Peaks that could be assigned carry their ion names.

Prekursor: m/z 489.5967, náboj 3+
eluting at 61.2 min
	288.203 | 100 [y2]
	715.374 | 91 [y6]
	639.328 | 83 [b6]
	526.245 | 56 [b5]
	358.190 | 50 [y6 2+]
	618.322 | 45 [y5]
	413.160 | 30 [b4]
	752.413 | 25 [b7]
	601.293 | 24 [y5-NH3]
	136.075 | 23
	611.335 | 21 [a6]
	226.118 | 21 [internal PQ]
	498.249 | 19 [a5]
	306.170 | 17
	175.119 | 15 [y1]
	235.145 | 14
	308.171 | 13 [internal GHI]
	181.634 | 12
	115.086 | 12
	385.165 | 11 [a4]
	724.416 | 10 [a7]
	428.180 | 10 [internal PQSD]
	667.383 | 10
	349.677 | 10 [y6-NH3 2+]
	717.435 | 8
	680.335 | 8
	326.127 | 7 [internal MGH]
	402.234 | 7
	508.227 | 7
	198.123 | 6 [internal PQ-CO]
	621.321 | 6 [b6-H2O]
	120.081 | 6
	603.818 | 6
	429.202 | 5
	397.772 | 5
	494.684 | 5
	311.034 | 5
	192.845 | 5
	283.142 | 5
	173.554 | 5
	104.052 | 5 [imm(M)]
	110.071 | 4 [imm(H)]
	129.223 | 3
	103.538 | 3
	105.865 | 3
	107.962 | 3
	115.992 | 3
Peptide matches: {"SMGHILIPQSDLR": "99%"}
Modified residues: none
Calculated monoisotopic mass: 1465.7711 Da
Precursor mass error: -1.9 ppm
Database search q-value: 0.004
Cleavage: one end was not made by the enzyme

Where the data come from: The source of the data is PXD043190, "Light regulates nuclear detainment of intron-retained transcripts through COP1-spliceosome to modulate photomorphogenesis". Source species: Arabidopsis thaliana. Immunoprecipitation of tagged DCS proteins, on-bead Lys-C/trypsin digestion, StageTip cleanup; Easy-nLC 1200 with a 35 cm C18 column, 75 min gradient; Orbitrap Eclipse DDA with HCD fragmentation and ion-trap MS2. The sample: genotype: DCS3 overexpression (HA tag); treatment: immunoprecipitation bait DCS3 (HA tag). The protease used was trypsin. These are HCD spectra.